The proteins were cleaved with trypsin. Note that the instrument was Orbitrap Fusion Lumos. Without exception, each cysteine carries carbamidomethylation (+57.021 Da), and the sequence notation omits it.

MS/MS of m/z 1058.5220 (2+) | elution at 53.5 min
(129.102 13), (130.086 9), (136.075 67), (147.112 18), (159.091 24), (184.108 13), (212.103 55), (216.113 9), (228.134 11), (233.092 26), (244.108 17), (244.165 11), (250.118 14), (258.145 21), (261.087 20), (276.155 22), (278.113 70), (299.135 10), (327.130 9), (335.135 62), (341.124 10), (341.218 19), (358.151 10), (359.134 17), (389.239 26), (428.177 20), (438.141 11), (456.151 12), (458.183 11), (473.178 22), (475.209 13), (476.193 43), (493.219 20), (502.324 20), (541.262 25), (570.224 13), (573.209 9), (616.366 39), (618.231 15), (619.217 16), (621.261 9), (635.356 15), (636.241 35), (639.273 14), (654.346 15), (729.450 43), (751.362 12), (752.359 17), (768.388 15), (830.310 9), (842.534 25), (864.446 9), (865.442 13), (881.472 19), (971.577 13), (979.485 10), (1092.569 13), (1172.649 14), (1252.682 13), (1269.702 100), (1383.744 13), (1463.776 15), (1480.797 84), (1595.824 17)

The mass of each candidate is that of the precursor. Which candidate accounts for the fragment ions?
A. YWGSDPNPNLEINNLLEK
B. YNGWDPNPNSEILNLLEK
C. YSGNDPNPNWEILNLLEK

YNGWDPNPNSEILNLLEK, labeled B. The counts of b and y ions that match are 5 for A, 17 for B and 8 for C.

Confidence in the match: 0.99
Matched peaks: y1-H2O 129.10; y1-NH3 130.09; immonium Y 136.08; y1 147.11; immonium W 159.09; int. PN-CO 184.11; int. PN 212.10; int. GW-CO 216.11; int. LN 228.13; int. GW 244.11; a2 250.12; y2-H2O 258.15; b2-NH3 261.09; y2 276.16; b2 278.11; int. PNS 299.14; int. DPN 327.13; b3 335.14; int. ILN 341.22; int. NGW 358.15; int. GWD 359.13; y3 389.24; int. PNSE 428.18; int. NGWD 473.18; y4 502.32; int. PNSEI 541.26; y5 616.37; b5-H2O 618.23; b5-NH3 619.22; y11^2 635.36; b5 636.24; int. PNPNSE 639.27; int. PNSEIL 654.35; y6 729.45; b7-NH3 830.31; y7 842.53; y8 971.58; y10 1172.65; y11-NH3 1252.68; y11 1269.70; y12 1383.74; y13-NH3 1463.78; y13 1480.80; y14 1595.82